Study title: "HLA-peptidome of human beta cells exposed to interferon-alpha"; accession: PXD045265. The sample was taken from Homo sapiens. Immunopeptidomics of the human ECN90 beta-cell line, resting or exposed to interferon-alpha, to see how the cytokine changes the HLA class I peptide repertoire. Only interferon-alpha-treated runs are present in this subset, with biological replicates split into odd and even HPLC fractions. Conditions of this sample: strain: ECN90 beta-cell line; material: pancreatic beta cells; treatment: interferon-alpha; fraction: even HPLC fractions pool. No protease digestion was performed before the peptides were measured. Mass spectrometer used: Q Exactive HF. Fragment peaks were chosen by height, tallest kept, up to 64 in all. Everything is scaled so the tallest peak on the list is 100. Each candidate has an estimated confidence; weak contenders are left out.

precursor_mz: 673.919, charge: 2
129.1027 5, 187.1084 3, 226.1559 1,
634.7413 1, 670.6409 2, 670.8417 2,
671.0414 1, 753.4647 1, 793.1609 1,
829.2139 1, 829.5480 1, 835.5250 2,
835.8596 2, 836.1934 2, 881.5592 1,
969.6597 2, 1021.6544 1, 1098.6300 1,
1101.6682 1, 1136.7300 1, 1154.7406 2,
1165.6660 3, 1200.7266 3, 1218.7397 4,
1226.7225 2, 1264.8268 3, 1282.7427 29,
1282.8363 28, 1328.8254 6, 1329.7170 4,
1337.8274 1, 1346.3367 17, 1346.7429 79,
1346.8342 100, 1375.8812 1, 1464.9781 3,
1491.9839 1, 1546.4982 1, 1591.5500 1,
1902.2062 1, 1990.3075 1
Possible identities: {"KLQTRKM[Oxidation]KGLK": "toss-up, 60%", "KKRIRFLEEK": "long shot, 5%"}
Another sequence also explains some of the peaks.
Assignments under the best match: 1218.7397 (y10), 1200.7266 (b10), 129.1027 (y1-H2O), 1154.7406 (y10-CH4SO), 1136.7300 (b10-CH4SO), 1346.8342 (p)